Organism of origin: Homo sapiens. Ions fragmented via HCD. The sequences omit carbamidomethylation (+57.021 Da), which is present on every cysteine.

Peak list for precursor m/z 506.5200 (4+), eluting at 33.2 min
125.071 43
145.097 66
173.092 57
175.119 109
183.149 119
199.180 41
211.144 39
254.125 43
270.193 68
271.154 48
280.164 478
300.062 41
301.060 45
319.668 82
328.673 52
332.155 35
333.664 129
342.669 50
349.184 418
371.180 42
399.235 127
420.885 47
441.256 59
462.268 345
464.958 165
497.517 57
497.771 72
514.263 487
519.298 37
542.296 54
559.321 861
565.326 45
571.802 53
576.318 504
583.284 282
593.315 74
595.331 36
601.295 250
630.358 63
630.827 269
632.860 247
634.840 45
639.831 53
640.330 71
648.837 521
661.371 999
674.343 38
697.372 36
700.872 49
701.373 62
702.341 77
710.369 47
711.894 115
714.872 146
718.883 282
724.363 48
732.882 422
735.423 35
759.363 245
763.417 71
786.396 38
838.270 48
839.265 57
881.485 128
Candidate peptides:
* RIEDSTGLNRPGPAPLSSR: 0.90
PTMs: none
Calculated mass: 2022.0606 Da
Precursor error: -4.8 ppm
Intensity explained: 77%
Bonds covered: 15 of 18
Source protein: Ribosome quality control complex subunit TCF25 (TCF25, Q9BQ70)
What each peak is: 175.12 y1 +R, 349.18 y3 +SS, 462.27 y4 +L, 559.32 y5 +P, 280.16 y5++, 630.36 y6 +A, 881.49 y9 +PGP, 519.30 y10++ +R, 576.32 y11++ +N, 632.86 y12++ +L, 661.37 y13++ +G, 711.89 y14++ +T, 270.19 b2 +RI, 399.24 b3 +E, 514.26 b4 +D, 601.30 b5 +S, 702.34 b6 +T, 759.36 b7 +G, 571.80 b10++ +LNR, 648.84 b12++ +PG, 732.88 b14++ +PA, 332.16 y3-NH3, 542.30 y5-NH3, 583.28 b5-H2O, 342.67 b6-H2O++, 371.18 b7-H2O++, 639.83 b12-H2O++, 640.33 b12-NH3++, 724.36 b14-NH3++, 674.34 a6, 183.15 internal-PL-CO, 211.14 internal-PL, 271.15 internal-NR, 441.26 internal-GLNR